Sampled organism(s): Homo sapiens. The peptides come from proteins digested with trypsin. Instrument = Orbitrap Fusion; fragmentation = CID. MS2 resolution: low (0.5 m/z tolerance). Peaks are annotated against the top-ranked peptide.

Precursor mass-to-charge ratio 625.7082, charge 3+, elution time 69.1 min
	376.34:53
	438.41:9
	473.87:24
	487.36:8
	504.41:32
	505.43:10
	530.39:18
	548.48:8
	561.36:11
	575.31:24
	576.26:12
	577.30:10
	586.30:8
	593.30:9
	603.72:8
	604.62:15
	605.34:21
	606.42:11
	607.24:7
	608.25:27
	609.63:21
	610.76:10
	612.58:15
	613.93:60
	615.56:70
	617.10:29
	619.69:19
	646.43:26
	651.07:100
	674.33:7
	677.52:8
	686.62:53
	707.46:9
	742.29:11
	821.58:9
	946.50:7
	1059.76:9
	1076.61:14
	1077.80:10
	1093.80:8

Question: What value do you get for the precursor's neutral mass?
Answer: The expression (m/z − 1.00728) × 3 evaluates to 1874.103 Da.

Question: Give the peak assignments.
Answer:
m/z 376.34: y1
m/z 438.41: b6++
m/z 473.87: b7++
m/z 487.36: y2-NH3
m/z 504.41: y2
m/z 505.43: y2 isotope
m/z 530.39: b8++
m/z 575.31: y3
m/z 576.26: y3 isotope
m/z 593.30: b3
m/z 615.56: b9++
m/z 646.43: y4
m/z 651.07: b10++
m/z 677.52: b11-H2O++
m/z 686.62: b11++
m/z 707.46: b4
m/z 946.50: b7
m/z 1059.76: b8

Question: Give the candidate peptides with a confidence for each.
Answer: (tmt)-TVYNPAALK(ac)AAQK(tmt)
Estimated confidence: very high

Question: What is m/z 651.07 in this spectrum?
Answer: The peak at m/z 651.07 belongs to b10++, i.e. the first 10 residues (TVYNPAALKA), charge 2+.

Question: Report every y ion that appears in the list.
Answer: y1, y2, y3 and y4.